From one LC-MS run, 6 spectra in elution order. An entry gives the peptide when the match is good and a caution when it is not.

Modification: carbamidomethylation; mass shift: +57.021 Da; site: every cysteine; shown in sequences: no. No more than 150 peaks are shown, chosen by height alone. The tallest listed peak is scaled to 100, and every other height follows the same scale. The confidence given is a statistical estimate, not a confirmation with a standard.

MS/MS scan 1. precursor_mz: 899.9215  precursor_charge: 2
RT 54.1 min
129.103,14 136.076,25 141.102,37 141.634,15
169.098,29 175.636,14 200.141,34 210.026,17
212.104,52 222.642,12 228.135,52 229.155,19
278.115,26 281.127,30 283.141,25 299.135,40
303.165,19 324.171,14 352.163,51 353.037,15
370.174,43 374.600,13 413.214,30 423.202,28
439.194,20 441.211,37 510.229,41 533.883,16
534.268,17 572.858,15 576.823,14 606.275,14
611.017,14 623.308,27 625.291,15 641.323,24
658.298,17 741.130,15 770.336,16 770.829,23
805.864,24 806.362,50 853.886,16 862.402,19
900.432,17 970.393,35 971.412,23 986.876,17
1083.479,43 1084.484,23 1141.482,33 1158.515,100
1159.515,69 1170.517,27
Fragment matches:
303.17 y3 +NLG
1158.52 y11
169.10 b2 +AP
283.14 b3 +N
370.17 b4 +S
441.21 b5 +A
641.32 b7 +SI
805.86 b16²⁺
862.40 b17²⁺ +L
1141.48 y11-NH3
352.16 b4-H2O
423.20 b5-H2O
510.23 b6-H2O
623.31 b7-H2O
658.30 b14-H2O²⁺
853.89 b17-NH3²⁺
141.10 a2
413.21 a5
200.14 internal NL-CO
212.10 internal PN
228.14 internal NL
278.12 internal YN
281.13 internal PNS-H2O
299.14 internal PNS
136.08 imm Y
1159.52 y11 13C
Peptide matches: {"APNSASIPEHANGSYNLG": 0.90}
Cleavage: one end was not made by the enzyme

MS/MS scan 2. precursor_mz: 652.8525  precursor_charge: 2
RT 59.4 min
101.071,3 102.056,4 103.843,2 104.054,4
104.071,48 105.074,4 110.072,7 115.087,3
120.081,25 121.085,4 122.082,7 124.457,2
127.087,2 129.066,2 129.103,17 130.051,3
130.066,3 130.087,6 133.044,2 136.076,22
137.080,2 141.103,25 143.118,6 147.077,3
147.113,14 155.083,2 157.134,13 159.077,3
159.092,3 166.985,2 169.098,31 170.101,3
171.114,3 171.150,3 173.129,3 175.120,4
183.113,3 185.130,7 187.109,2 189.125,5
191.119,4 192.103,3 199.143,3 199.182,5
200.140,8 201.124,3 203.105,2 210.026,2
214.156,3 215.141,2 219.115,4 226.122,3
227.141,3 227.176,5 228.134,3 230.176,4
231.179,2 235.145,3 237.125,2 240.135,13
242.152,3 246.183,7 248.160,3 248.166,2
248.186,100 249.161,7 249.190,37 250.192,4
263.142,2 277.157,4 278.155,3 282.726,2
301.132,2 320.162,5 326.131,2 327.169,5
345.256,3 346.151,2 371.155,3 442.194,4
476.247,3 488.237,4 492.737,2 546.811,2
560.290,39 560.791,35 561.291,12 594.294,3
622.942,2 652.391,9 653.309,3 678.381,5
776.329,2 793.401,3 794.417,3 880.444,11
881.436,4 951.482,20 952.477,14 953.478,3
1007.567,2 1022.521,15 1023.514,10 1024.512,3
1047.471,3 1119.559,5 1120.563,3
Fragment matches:
147.11 y1 +K
246.18 y2 +V
345.26 y3 +V
678.38 y6 +GFE
793.40 y7 +D
880.44 y8 +S
951.48 y9 +A
476.25 y9²⁺
1022.52 y10 +A
1119.56 y11 +P
560.29 y11²⁺
185.13 b2 +IA
129.10 y1-H2O
130.09 y1-NH3
157.13 a2
240.14 internal APA
327.17 internal PAAS
442.19 internal PAASD
102.06 imm E
120.08 imm F
121.09 imm F 13C
560.79 y11²⁺ 13C
561.29 y11²⁺ 13C2
952.48 y9 13C
953.48 y9 13C2
1120.56 y11 13C
Peptide matches: {"IAPAASDGFEVVK picked at isotope +1": 0.99}

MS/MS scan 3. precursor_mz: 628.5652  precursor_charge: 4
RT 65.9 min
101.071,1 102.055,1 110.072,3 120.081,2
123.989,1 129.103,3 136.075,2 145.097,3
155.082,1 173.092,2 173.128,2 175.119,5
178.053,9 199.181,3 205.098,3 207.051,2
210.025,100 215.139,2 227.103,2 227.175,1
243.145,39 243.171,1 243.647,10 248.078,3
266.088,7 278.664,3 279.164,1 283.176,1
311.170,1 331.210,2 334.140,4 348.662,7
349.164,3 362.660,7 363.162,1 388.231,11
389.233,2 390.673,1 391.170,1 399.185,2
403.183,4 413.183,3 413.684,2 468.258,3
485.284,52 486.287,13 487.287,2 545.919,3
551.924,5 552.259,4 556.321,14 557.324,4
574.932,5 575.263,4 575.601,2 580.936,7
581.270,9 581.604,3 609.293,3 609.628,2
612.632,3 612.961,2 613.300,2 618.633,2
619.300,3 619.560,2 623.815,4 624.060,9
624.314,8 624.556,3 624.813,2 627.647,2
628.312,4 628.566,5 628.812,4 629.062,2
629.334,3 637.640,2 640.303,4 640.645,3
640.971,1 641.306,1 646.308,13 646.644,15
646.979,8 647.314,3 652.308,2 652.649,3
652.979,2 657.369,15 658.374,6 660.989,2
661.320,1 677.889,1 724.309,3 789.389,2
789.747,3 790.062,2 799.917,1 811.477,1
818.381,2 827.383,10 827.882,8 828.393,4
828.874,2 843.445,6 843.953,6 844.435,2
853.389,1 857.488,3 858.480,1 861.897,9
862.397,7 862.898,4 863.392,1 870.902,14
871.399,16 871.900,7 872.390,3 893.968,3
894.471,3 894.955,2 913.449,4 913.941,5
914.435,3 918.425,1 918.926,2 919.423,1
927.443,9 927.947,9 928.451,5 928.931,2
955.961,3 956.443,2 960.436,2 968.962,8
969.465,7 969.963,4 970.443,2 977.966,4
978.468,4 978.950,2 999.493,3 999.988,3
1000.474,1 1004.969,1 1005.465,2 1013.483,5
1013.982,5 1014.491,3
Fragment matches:
175.12 y1 +R
331.21 y3 +GV
388.23 y4 +G
485.28 y5 +P
243.15 y5²⁺
556.32 y6 +A
278.66 y6²⁺
657.37 y7 +T
857.49 y9 +SL
677.89 y13²⁺
843.45 y16²⁺ +SED
893.97 y17²⁺ +T
724.31 b8
362.66 b8²⁺
413.18 b9²⁺ +T
827.38 b16²⁺
551.92 b16³⁺
870.90 b17²⁺ +S
580.94 b17³⁺
927.44 b18²⁺ +L
618.63 b18³⁺
977.97 b19²⁺ +T
652.31 b19³⁺
1013.48 b20²⁺ +A
468.26 y5-NH3
818.38 b16-H2O²⁺
861.90 b17-H2O²⁺
918.93 b18-NH3²⁺
968.96 b19-H2O²⁺
1004.97 b20-NH3²⁺
623.82 parent-H2O⁴⁺
624.06 parent-NH3⁴⁺
628.31 parent⁴⁺
145.10 internal TA-CO
155.08 internal PG
173.09 internal TA
199.18 internal LL-CO
215.14 internal LT
227.18 internal LL
311.17 internal PGGV
102.06 imm E
110.07 imm H
243.65 y5²⁺ 13C
279.16 y6²⁺ 13C
363.16 b8²⁺ 13C
389.23 y4 13C
413.68 b9²⁺ 13C
486.29 y5 13C
487.29 y5 13C2
552.26 b16³⁺ 13C
557.32 y6 13C
581.27 b17³⁺ 13C
581.60 b17³⁺ 13C2
624.31 parent-NH3⁴⁺ 13C
628.57 parent⁴⁺ 13C
628.81 parent⁴⁺ 13C2
629.06 parent⁴⁺ 13C3
658.37 y7 13C
827.88 b16²⁺ 13C
843.95 y16²⁺ 13C
862.40 b17-H2O²⁺ 13C
862.90 b17-H2O²⁺ 13C2
863.39 b17-H2O²⁺ 13C3
871.40 b17²⁺ 13C
871.90 b17²⁺ 13C2
894.47 y17²⁺ 13C
919.42 b18-NH3²⁺ 13C
927.95 b18²⁺ 13C
928.45 b18²⁺ 13C2
969.47 b19-H2O²⁺ 13C
969.96 b19-H2O²⁺ 13C2
978.47 b19²⁺ 13C
1005.47 b20-NH3²⁺ 13C
1013.98 b20²⁺ 13C
1014.49 b20²⁺ 13C2
Peptide matches: {"GSDGRGGHTSEDRLLDSLTAPGGVR picked at isotope +1": 0.99}

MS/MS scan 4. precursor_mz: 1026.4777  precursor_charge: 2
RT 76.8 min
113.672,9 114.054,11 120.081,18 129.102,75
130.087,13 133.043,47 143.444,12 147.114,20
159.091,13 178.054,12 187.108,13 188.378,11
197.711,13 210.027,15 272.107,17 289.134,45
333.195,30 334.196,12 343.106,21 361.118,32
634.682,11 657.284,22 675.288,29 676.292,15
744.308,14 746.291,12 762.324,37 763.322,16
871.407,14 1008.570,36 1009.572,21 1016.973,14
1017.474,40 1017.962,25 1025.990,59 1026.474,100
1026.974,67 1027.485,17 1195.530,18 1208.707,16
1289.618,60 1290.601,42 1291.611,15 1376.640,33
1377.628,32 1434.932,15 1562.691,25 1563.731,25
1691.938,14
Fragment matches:
147.11 y1 +K
333.20 y2 +W
1289.62 y11
1376.64 y12 +S
361.12 b3 +EAC
675.29 b5 +KW
762.32 b6 +S
129.10 y1-H2O
130.09 y1-NH3
343.11 b3-H2O
657.28 b5-H2O
744.31 b6-H2O
1016.97 parent-H2O²⁺
1017.47 parent-NH3²⁺
289.13 internal CK
133.04 imm C(cam)
159.09 imm W
334.20 y2 13C
676.29 b5 13C
763.32 b6 13C
Peptide matches: {"EACKWSPELSAACEVWK picked at isotope +1": 0.90}

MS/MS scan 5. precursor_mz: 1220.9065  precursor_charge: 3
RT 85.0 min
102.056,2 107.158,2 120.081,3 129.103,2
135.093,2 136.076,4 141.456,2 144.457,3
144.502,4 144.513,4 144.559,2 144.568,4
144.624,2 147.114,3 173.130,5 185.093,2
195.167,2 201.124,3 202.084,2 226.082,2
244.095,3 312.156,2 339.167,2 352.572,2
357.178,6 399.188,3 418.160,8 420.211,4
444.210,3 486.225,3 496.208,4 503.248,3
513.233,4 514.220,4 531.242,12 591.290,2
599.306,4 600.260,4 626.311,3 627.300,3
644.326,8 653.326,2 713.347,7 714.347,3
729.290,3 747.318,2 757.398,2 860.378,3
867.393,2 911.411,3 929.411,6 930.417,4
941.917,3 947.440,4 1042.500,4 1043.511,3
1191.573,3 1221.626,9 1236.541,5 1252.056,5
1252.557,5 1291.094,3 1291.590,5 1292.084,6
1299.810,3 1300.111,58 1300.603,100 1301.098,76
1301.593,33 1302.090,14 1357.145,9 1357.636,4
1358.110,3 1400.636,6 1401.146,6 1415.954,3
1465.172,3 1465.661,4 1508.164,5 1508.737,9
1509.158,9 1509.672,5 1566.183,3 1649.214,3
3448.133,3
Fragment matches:
147.11 y1 +K
420.21 y4 +GES
653.33 y12²⁺
1300.11 y24²⁺
201.12 b2 +IS
531.24 b5 +SNE
644.33 b6 +L
947.44 b9 +SES
129.10 y1-H2O
1291.09 y24-H2O²⁺
1291.59 y24-NH3²⁺
513.23 b5-H2O
514.22 b5-NH3
626.31 b6-H2O
627.30 b6-NH3
713.35 b7-H2O
929.41 b9-H2O
1042.50 b10-H2O
173.13 a2
503.25 a5
202.08 internal SN
226.08 internal NE-H2O
244.10 internal NE
339.17 internal NEL-H2O
357.18 internal NEL
418.16 internal SSNE
444.21 internal SNEL
102.06 imm E
120.08 imm F
714.35 b7-H2O 13C
930.42 b9-H2O 13C
1043.51 b10-H2O 13C
1292.08 y24-NH3²⁺ 13C
1300.60 y24²⁺ 13C
1301.10 y24²⁺ 13C2
1301.59 y24²⁺ 13C3
Peptide matches: {"ISSNELSESLPPFSTSTSESCLDAEATRLEGESK picked at isotope +2": 0.60, "other": 0.40}

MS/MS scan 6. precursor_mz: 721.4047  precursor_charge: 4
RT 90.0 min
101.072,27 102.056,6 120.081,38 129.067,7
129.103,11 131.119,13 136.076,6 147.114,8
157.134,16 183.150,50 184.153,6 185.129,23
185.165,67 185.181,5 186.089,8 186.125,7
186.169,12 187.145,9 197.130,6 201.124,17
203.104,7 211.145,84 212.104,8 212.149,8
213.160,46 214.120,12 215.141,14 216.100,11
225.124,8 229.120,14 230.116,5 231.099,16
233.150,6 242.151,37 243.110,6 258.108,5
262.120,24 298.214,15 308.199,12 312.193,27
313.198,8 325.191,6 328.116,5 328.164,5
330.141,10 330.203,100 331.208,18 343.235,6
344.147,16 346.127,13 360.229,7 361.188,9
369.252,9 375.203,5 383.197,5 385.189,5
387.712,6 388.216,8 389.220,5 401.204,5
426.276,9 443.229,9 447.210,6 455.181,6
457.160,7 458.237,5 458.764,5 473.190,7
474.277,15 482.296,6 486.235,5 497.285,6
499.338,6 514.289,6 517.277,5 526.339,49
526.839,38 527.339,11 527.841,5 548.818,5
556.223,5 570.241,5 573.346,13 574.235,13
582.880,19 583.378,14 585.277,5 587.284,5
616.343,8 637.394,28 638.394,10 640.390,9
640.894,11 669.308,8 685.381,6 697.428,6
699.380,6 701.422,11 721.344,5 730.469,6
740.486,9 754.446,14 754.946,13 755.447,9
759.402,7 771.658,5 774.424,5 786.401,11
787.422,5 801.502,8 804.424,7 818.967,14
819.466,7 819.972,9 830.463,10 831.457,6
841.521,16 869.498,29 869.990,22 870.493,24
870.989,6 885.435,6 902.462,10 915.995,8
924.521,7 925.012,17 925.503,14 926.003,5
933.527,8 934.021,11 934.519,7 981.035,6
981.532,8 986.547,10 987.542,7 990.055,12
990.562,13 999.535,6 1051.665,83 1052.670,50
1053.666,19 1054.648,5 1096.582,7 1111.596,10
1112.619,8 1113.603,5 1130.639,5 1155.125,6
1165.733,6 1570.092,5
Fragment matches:
147.11 y1 +K
343.24 y3 +PV
499.34 y4 +R
740.49 y6 +QI
841.52 y7 +T
1051.67 y9 +PL
526.34 y9²⁺
582.88 y10²⁺ +I
640.39 y11²⁺ +D
754.45 y13²⁺ +DI
818.97 y14²⁺ +E
869.50 y15²⁺ +T
933.53 y16²⁺ +Q
990.06 y17²⁺ +L
213.16 b2 +VL
360.23 b3 +F
474.28 b4 +N
573.35 b5 +V
774.42 b7 +NS
902.46 b8 +Q
129.10 y1-H2O
924.52 y16-H2O²⁺
925.01 y16-NH3²⁺
981.53 y17-NH3²⁺
885.44 b8-NH3
185.17 a2
312.19 internal PLT
328.12 internal TED-H2O
328.16 internal NVN
330.14 internal NSQ
344.15 internal DID
346.13 internal TED
361.19 internal FNV
375.20 internal LFN
443.23 internal NSQL
473.19 internal EDID
101.07 imm Q
102.06 imm E
120.08 imm F
313.20 internal PLT 13C
526.84 y9²⁺ 13C
527.34 y9²⁺ 13C2
527.84 y9²⁺ 13C3
583.38 y10²⁺ 13C
640.89 y11²⁺ 13C
754.95 y13²⁺ 13C
755.45 y13²⁺ 13C2
819.47 y14²⁺ 13C
819.97 y14²⁺ 13C2
934.02 y16²⁺ 13C
934.52 y16²⁺ 13C2
990.56 y17²⁺ 13C
1052.67 y9 13C
1053.67 y9 13C2
Peptide matches: {"VLFNVNSQLQTEDIDIPLTQIRPVK picked at isotope +2": 0.95}

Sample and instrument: The sample comes from Marchantia polymorpha. The study sets up miniTurbo-based proximity biotin labelling in the liverwort Marchantia polymorpha, using the plasma membrane SNARE proteins MpSYP12A and MpSYP13B as baits. Streptavidin pulldowns are compared with a Myc co-immunoprecipitation approach to identify candidate interactors of each SNARE. Protease for the digest: trypsin. Instrument = Q Exactive; fragmentation = HCD.